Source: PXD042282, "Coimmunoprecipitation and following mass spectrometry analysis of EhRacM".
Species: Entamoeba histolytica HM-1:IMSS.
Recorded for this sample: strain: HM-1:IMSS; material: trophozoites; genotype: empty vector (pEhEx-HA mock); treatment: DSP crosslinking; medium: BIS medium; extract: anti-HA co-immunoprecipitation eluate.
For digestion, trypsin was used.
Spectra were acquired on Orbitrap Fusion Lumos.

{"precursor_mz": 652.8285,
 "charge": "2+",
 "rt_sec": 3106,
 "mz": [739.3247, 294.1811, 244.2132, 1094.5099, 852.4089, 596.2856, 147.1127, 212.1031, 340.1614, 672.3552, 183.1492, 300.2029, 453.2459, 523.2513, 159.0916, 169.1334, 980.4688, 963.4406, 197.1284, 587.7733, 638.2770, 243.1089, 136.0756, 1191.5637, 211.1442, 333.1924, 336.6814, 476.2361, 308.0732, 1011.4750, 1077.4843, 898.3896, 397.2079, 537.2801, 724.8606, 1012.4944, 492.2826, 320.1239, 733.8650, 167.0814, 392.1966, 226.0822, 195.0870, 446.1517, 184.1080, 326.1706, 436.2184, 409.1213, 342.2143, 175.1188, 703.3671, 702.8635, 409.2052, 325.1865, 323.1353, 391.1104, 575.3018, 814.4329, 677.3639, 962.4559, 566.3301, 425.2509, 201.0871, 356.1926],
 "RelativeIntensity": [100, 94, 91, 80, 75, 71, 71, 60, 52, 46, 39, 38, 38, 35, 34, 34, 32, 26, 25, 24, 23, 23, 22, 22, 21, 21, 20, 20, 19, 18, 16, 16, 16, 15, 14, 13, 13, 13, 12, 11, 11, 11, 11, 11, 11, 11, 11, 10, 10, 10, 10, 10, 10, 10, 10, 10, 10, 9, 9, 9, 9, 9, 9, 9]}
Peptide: LPNQLTDNDFK (0.99)
Modifications: none; Molecular formula: C57H89N15O20; Theoretical neutral mass: 1303.6408 Da; Precursor error: +1.2 ppm; Cleavages seen: 10 of 10; Protein match: Vacuolar sorting protein VPS4, putative (EHI_118900, C4LYN8); Protein positions: 293-303; Organism: Entamoeba histolytica; Observed mass: 1303.642 Da; Stretches of unproven order: none
Peak identities: 147.1127 is y1, 294.1811 is y2, 409.2052 is y3, 523.2513 is y4, 638.2770 is y5, 739.3247 is y6, 852.4089 is y7, 980.4688 is y8, 1094.5099 is y9, 1191.5637 is y10, 596.2856 is y10++, 211.1442 is b2, 325.1865 is b3, 453.2459 is b4, 566.3301 is b5, 1011.4750 is b9, 962.4559 is y8-H2O, 963.4406 is y8-NH3, 1077.4843 is y9-NH3, 587.7733 is y10-NH3++, 436.2184 is b4-NH3, 183.1492 is a2, 425.2509 is a4, 184.1080 is internal-PN-CO, 212.1031 is internal-PN, 243.1089 is internal-NQ, 340.1614 is internal-PNQ, 356.1926 is internal-NQL, 446.1517 is internal-TDND